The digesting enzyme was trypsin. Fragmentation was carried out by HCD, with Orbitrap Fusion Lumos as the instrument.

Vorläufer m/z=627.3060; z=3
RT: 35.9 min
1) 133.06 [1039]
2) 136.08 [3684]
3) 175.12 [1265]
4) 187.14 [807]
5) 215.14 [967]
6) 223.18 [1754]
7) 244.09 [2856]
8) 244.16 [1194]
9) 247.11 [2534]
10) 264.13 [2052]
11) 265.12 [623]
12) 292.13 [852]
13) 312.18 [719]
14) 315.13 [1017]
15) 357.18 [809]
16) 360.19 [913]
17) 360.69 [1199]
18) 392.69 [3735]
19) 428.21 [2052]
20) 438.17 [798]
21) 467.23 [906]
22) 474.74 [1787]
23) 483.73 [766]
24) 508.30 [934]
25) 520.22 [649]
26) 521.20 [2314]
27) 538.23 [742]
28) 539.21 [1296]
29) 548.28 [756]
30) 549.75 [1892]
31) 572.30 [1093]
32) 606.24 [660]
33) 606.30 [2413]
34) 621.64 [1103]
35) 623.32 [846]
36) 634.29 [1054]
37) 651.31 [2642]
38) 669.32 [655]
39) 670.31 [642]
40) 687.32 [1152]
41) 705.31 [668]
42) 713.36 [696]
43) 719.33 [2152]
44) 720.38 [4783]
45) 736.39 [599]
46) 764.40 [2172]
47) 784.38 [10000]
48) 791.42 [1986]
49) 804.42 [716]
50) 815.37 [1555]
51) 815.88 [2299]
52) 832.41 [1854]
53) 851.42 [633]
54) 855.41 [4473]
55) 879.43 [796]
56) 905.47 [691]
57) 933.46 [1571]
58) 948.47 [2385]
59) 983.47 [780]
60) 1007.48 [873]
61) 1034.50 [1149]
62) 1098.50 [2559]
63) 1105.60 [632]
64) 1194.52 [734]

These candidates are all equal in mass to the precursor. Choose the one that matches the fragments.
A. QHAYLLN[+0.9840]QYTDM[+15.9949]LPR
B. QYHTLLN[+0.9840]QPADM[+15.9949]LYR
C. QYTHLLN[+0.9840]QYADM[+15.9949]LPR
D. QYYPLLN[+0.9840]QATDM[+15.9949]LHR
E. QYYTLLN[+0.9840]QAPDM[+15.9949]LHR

Answer: E
In terms of matched b and y ions, the counts are 1 for A, 4 for B, 2 for C, 6 for D and 15 for E.

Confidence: 95%
Fragment matches:
m/z 784.38: y6
m/z 720.38: y6-CH4SO
m/z 855.41: y7
m/z 392.69: y6^2
m/z 136.08: immonium Y
m/z 244.09: internal-N[+0.9840]Q
m/z 651.31: b5-H2O
m/z 1098.50: y9
m/z 247.11: internal-YT-H2O
m/z 606.30: y10^2
m/z 764.40: b6-H2O
m/z 264.13: a2
m/z 428.21: y7^2
m/z 791.42: y7-CH4SO
m/z 549.75: y9^2
m/z 539.21: b4-NH3
m/z 175.12: y1
m/z 360.69: y6-CH4SO^2
m/z 687.32: y5
m/z 1034.50: y9-CH4SO
m/z 572.30: y4
m/z 315.13: internal-N[+0.9840]QA
m/z 215.14: internal-TL
m/z 508.30: y4-CH4SO
m/z 1007.48: b8-H2O
m/z 292.13: b2
m/z 623.32: y5-CH4SO
m/z 357.18: internal-LN[+0.9840]Q
m/z 187.14: internal-TL-CO
m/z 438.17: b3-NH3
m/z 879.43: b7-H2O
m/z 983.47: y8
m/z 483.73: y8-NH3^2
m/z 538.23: b4-H2O
m/z 312.18: y2
m/z 713.36: y12^2
m/z 669.32: b5
m/z 265.12: internal-YT